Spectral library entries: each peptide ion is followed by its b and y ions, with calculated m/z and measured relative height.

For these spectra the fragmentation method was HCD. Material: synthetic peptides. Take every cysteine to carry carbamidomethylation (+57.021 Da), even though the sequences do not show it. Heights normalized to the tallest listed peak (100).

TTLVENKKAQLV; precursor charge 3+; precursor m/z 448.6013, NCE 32
118.086	84	y1
203.103	85	b2
231.170	44	y2
316.187	12	b3
400.753	30	y7(2+)
415.255	5	b4
465.274	35	y8(2+)
514.809	100	y9(2+)
558.361	37	y5
571.351	98	y10(2+)
613.859	6	b11(2+)
621.874	41	y11(2+)
686.456	21	y6
800.499	53	y7
929.541	73	y8
1028.610	21	y9

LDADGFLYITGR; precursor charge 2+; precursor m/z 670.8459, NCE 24
175.119	2	y1
229.118	74	b2
232.140	16	y2
300.155	21	b3
333.188	46	y3
361.713	1	y6(2+)
415.182	26	b4
435.248	1	y7(2+)
446.272	50	y4
463.758	1	y8(2+)
472.204	8	b5
521.272	1	y9(2+)
556.790	7	y10(2+)
609.336	100	y5
614.304	1	y11(2+)
619.272	25	b6
722.420	86	y6
732.356	11	b7
869.488	22	y7
895.420	7	b8
926.509	45	y8
1008.504	3	b9
1041.536	32	y9
1109.551	1	b10
1112.573	35	y10
1227.600	16	y11

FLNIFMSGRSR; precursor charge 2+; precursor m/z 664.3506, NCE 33
175.119	72	y1
261.160	60	b2
262.151	14	y2
375.203	100	b3
475.274	14	y4
488.287	12	b4
534.274	61	y9(2+)
562.306	18	y5
590.816	23	y10(2+)
693.346	33	y6
840.414	49	y7
853.428	20	b7
953.499	19	y8
1066.550	22	b9
1067.542	22	y9
1153.582	14	b10